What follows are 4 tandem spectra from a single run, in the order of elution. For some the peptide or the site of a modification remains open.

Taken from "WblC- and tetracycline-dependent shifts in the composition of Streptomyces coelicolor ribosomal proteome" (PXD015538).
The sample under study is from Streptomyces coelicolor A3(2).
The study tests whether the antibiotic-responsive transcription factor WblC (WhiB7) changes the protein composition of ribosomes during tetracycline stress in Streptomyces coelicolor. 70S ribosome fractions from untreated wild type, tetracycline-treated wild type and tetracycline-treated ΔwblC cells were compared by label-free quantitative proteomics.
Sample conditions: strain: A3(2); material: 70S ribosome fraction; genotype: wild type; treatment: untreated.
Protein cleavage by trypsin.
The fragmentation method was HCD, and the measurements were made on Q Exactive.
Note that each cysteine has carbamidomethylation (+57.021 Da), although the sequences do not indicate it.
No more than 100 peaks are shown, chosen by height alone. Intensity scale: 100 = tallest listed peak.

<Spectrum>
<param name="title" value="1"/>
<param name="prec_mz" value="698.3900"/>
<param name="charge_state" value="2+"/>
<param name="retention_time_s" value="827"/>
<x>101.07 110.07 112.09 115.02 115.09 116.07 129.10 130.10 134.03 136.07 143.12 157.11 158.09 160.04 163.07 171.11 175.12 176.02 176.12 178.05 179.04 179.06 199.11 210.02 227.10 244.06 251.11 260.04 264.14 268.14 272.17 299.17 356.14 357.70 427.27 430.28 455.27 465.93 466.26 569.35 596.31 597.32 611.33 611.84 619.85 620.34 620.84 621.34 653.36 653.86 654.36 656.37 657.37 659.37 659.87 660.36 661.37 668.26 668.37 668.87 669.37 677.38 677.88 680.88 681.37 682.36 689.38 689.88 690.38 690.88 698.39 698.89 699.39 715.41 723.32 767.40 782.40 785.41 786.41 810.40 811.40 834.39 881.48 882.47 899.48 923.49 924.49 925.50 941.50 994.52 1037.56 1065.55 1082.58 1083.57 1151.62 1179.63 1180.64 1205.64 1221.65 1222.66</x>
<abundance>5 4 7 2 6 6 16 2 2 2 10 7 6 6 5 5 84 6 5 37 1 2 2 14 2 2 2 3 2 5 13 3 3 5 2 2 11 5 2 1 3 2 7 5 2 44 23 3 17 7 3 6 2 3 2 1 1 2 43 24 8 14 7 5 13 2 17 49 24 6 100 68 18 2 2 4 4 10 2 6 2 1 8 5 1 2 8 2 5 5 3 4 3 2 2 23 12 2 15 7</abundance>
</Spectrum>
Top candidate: GLQRPEEIAARR
Assignment confidence: confident, 99%
PTMs: none
Calculated monoisotopic mass: 1394.7742 Da
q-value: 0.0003
Organism: Streptomyces coelicolor
Residues whose order the peaks leave open: G1-L2, P5-E6, A10-R11
Labelled peaks: immonium Q 101.07; immonium R-NH3 112.09; a2 143.12; y1-H2O 157.11; y1-NH3 158.09; b2 171.11; y1 175.12; y1 M+1 176.12; b3 299.17; internal PEE 356.14; a4 427.27; b4 455.27; y5-NH3 569.35; b11++ 611.33; b11++ M+1 611.84; b6 681.37; prec-H2O++ 689.38; prec-NH3++ 689.88; prec-NH3++ M+1 690.38; prec-NH3++ M+2 690.88; prec++ 698.39; prec++ M+1 698.89; prec++ M+2 699.39; a7 782.40; b7 810.40; b8 923.49; y8-NH3 924.49; y8 941.50; b9 994.52; b11 1221.65; b11 M+1 1222.66

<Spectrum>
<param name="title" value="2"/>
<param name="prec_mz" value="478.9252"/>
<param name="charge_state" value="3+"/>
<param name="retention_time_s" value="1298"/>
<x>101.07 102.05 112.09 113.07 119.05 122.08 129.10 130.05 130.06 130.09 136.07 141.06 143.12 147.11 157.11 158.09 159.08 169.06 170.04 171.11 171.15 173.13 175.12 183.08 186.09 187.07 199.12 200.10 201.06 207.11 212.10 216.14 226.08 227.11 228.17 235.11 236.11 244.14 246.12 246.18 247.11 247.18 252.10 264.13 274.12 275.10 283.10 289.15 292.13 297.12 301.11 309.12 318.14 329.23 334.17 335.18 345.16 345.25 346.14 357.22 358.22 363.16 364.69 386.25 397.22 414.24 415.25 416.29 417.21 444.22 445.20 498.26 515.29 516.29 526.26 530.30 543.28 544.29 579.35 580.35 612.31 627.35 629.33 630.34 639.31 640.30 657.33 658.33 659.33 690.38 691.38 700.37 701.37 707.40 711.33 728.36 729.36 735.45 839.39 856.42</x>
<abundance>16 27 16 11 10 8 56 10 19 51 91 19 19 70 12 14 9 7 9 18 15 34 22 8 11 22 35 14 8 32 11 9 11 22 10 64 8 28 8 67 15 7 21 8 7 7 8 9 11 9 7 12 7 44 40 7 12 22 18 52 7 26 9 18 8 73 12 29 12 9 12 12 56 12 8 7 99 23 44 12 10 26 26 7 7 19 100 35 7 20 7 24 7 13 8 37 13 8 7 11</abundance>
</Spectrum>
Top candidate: RSLGENAQYAVVK
Assignment confidence: confident, 99%
PTMs: none
Calculated monoisotopic mass: 1433.7627 Da
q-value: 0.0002
Organism: Streptomyces coelicolor
Residues whose order the peaks leave open: R1-S2
Labelled peaks: immonium Q 101.07; immonium E 102.05; immonium R-NH3 112.09; y1-H2O 129.10; y1-NH3 130.09; immonium Y 136.07; internal LG-CO 143.12; y1 147.11; internal NA-CO 158.09; internal GE-CO 159.08; internal GE-H2O 169.06; internal LG 171.11; y3++ 173.13; internal NA 186.09; internal GE 187.07; internal AQ 200.10; internal YA-CO 207.11; a2 216.14; b2-NH3 227.11; y2-H2O 228.17; internal YA 235.11; internal YA M+1 236.11; b2 244.14; y2 246.18; y2 M+1 247.18; internal QY-CO 264.13; internal GEN-H2O 283.10; internal QY 292.13; internal GEN 301.11; a3 329.23; internal YAV 334.17; internal YAV M+1 335.18; y3 345.25; b3 357.22; b3 M+1 358.22; internal AQY 363.16; b7++ 364.69; a4 386.25; b4-NH3 397.22; b4 414.24; b4 M+1 415.25; y4 416.29; a5 515.29; a5 M+1 516.29; b5-NH3 526.26; b5 543.28; b5 M+1 544.29; y5 579.35; y5 M+1 580.35; a6 629.33; a6 M+1 630.34; b6-H2O 639.31; b6-NH3 640.30; b6 657.33; b6 M+1 658.33; b6 M+2 659.33; y6-NH3 690.38; y6-NH3 M+1 691.38; a7 700.37; a7 M+1 701.37; y6 707.40; b7-NH3 711.33; b7 728.36; b7 M+1 729.36; b8-NH3 839.39; b8 856.42

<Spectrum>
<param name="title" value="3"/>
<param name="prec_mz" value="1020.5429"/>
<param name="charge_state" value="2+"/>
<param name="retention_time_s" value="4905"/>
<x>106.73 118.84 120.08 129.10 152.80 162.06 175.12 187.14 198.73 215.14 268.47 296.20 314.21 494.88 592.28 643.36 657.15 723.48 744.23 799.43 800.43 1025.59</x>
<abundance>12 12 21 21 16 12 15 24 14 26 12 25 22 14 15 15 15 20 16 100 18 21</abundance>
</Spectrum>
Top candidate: VTIIESGDAELLPGELVER
Assignment confidence: fairly confident, 90%
PTMs: none
Calculated monoisotopic mass: 2039.0787 Da
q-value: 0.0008
Organism: Streptomyces coelicolor
Residues whose order the peaks leave open: V1-I3, I4-S6, G7-E10, P13-E18
Labelled peaks: y1 175.12; internal TI-CO 187.14; internal TI 215.14; b3-H2O 296.20; b3 314.21; b6 643.36; y7 799.43; y7 M+1 800.43; y9 1025.59

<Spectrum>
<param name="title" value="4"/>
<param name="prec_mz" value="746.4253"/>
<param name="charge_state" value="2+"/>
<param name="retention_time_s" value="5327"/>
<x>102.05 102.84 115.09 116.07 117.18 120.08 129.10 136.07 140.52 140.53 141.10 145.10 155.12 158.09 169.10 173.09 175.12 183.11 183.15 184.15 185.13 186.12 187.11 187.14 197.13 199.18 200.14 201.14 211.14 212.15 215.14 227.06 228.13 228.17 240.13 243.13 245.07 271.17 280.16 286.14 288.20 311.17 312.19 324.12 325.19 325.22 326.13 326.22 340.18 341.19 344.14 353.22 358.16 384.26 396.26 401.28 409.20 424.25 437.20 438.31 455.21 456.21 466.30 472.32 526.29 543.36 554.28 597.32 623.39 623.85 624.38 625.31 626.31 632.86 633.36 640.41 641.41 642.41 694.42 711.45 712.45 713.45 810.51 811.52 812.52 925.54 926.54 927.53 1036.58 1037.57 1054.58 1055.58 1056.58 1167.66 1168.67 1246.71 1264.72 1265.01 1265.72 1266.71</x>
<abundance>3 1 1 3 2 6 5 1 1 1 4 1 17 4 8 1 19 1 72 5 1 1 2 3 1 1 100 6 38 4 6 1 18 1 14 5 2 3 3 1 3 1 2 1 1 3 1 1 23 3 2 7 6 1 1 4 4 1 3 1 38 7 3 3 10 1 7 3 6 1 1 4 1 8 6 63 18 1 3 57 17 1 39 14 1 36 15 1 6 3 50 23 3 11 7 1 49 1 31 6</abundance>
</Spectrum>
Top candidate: GLGPEVEVLAPAALR
Assignment confidence: leaning, 80%
Also possible: GLGPEVEVALPAALR (doubtful, 10%)
Labelled peaks, assuming the first: immonium E 102.05; y1-NH3 158.09; y1 175.12; a3 200.14; a3 M+1 201.14; b3 228.13; internal APA 240.13; y2-NH3 271.17; y2 288.20; internal APAA 311.17; b4 325.19; internal LAPA 353.22; internal EVE 358.16; internal PEVE 455.21; internal PEVE M+1 456.21; internal PEVEV 554.28; y12-H2O++ 623.85; y12++ 632.86; y12++ M+1 633.36; y7-NH3 694.42; y7 711.45; y7 M+1 712.45; y7 M+2 713.45; y8 810.51; y8 M+1 811.52; y8 M+2 812.52; y11 1167.66; y11 M+1 1168.67; y12-H2O 1246.71; y12 1264.72; y12 M+1 1265.72